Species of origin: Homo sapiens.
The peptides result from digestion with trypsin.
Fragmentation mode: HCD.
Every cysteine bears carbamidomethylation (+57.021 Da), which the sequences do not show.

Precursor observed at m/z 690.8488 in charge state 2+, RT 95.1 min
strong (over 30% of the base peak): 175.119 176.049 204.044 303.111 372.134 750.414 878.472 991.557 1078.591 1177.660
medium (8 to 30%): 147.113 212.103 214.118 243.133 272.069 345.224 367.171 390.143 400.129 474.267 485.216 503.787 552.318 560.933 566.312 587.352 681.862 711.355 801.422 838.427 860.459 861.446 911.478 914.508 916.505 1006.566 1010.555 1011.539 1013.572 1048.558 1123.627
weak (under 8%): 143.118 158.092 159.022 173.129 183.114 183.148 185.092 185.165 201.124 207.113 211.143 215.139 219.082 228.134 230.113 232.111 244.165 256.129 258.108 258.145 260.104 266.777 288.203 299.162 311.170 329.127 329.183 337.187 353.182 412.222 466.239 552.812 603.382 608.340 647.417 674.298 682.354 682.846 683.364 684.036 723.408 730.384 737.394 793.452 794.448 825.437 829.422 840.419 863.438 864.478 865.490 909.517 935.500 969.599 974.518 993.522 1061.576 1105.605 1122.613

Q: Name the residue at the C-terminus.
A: It is arginine (R).

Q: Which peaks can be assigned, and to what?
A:
  878.472 y7
  1078.591 y9
  204.044 b1
  372.134 b3-H2O
  1177.660 y10
  750.414 y6
  303.111 b2
  175.119 y1
  991.557 y8
  176.049 a1
  485.216 b4-H2O
  587.352 y5
  474.267 y4
  860.459 y7-H2O
  861.446 y7-NH3
  390.143 b3
  345.224 y3
  243.133 int LE
  215.139 int LE-CO
  173.129 int SI-CO
  329.183 int SIQ
  158.092 y1-NH3
  183.114 int SI-H2O
  311.170 int SIQ-H2O
  201.124 int SI

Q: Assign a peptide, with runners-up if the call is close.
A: [+43.0058]-CVSIQYLEAVR, 99%

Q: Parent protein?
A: Aminoacylase-1 (ACY1, Q03154), residues 116 to 126.

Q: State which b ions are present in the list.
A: b1, b2 and b3.

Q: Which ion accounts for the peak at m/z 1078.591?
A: The signal at m/z 1078.591 is annotated y9: the last 9 residues (SIQYLEAVR), charge 1+.